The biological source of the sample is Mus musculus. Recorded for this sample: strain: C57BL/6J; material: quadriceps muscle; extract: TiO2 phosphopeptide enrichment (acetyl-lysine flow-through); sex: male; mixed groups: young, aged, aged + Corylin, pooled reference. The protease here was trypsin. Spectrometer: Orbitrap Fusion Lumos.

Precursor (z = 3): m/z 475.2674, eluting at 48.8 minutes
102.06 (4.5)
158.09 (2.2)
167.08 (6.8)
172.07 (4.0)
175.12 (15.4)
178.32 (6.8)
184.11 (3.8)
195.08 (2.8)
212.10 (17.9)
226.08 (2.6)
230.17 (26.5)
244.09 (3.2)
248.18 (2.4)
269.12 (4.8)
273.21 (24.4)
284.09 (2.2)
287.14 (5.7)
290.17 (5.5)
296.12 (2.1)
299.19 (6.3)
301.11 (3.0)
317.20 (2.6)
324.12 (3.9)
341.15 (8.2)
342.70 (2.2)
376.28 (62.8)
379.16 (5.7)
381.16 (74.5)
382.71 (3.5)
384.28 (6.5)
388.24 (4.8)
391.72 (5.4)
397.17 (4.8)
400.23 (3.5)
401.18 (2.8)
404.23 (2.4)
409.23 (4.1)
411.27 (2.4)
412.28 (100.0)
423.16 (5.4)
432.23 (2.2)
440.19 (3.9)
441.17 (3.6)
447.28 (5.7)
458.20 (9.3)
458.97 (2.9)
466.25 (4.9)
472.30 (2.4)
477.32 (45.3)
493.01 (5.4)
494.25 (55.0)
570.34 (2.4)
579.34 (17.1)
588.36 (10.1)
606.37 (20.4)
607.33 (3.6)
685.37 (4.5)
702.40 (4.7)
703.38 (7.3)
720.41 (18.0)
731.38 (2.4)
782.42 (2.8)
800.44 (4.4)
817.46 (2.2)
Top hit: (tmt)-C(triox)IIPNETK(tmt)
Est. probability: 45%
Alternatives: (tmt)-C(triox)LIPNETK(tmt), 45%
Observed mass: 1422.780 Da
Peak annotations for the first candidate: 376.28 [y1]; 477.32 [y2]; 606.37 [y3]; 720.41 [y4]; 817.46 [y5]; 409.23 [y5^2]; 381.16 [b1]; 494.25 [b2]; 607.33 [b3]; 588.36 [y3-18]; 702.40 [y4-18]; 703.38 [y4-17]; 800.44 [y5-17]; 400.23 [y5-18^2]; 466.25 [a2]; 579.34 [a3]; 184.11 [int. PN-28]; 212.10 [int. PN]; 226.08 [int. NE-18]; 244.09 [int. NE]; 341.15 [int. PNE]; 102.06 [immonium E]; 230.17 [whole tag]